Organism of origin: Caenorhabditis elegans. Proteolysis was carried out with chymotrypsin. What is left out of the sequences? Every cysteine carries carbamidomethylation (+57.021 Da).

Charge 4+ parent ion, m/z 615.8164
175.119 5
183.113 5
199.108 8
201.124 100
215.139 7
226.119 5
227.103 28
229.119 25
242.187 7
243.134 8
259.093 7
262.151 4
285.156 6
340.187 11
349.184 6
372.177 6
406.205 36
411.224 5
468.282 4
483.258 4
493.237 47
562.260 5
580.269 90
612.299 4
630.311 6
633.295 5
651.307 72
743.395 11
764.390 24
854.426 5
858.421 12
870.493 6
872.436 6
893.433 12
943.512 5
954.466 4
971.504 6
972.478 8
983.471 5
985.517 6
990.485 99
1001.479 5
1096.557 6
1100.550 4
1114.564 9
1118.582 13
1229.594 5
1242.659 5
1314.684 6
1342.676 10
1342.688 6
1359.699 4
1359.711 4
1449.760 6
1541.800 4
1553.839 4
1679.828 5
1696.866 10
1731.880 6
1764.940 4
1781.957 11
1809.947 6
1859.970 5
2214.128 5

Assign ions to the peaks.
[(175.119, "y1"), (199.108, "int. PE-CO"), (201.124, "a2"), (215.139, "int. LE-CO"), (227.103, "int. PE"), (229.119, "b2"), (242.187, "int. LK"), (243.134, "int. LE"), (259.093, "int. EE"), (262.151, "y2"), (340.187, "int. PEI"), (349.184, "y3"), (372.177, "int. EIE"), (406.205, "y4"), (411.224, "y12+++"), (468.282, "int. ELKP"), (493.237, "y5"), (562.260, "y6-H2O"), (580.269, "y6"), (633.295, "y7-H2O"), (651.307, "y7"), (764.390, "y8"), (858.421, "b7"), (893.433, "y9"), (943.512, "a8"), (971.504, "b8"), (972.478, "y10-H2O"), (990.485, "y10"), (1100.550, "b9"), (1118.582, "y11"), (1229.594, "b10"), (1314.684, "a11"), (1342.676, "b11"), (1342.688, "y13-H2O"), (1679.828, "b14-NH3"), (1696.866, "b14"), (1731.880, "y16"), (1781.957, "a15"), (1809.947, "b15"), (1859.970, "y17"), (2214.128, "y20-H2O")]

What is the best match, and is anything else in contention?
DLEDKKEIEELKPEIASSGSSR
Confidence: secure

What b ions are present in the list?
b2, b7, b8, b9, b10, b11, b14 and b15.

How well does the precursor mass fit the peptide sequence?
Theoretical m/z 615.8171; mass error -1.1 ppm.

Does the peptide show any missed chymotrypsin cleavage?
2 skipped, after L2 and L11.

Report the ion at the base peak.
The peak at m/z 201.124 belongs to a2, i.e. the first 2 residues (DL), charge 1+, minus CO.